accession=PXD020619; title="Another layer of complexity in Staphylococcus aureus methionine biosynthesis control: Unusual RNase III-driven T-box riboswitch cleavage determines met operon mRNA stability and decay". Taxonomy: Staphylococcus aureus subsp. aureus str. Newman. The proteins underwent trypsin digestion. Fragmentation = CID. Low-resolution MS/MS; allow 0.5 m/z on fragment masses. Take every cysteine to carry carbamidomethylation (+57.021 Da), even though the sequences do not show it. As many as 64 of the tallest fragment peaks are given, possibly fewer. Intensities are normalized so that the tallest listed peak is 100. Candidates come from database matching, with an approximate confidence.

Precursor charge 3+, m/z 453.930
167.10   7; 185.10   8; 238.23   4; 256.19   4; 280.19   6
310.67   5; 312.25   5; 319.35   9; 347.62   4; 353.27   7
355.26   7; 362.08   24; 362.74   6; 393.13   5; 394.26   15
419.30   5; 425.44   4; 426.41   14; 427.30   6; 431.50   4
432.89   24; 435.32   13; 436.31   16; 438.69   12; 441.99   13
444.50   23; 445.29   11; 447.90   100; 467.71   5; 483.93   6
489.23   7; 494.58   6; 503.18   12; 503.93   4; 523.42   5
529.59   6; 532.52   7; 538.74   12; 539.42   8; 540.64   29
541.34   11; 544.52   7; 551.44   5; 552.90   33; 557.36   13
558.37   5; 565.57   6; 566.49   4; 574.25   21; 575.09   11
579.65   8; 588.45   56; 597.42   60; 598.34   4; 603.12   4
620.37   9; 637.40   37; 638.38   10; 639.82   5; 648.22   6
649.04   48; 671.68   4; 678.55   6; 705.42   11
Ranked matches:
1) R(+10)LNYR(+10)PNAVAR(+10), confident
Modifications: a heavy SILAC label on R1, a heavy SILAC label on R5 and a heavy SILAC label on R11 | Calculated mass: 1358.7674 Da | Cleavages seen: 9 of 10 | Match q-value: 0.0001 | Taxon: Staphylococcus aureus | Neutral mass: 1358.768 Da | Residues the ladder does not order: P6-N7
Labelled peaks:
  185.10 y1
  238.23 y2-H2O
  256.19 y2
  280.19 b2
  319.35 y6++
  355.26 y3
  394.26 b3
  426.41 y4
  447.90 precursor-H2O+++
  483.93 y8++
  503.18 b8++
  539.42 b4-H2O
  552.90 b9++
  557.36 b4
  558.37 b4 isotope
  588.45 b10++
  597.42 y10++
  620.37 y6-NH3
  637.40 y6
  638.38 y6 isotope
  705.42 b5-H2O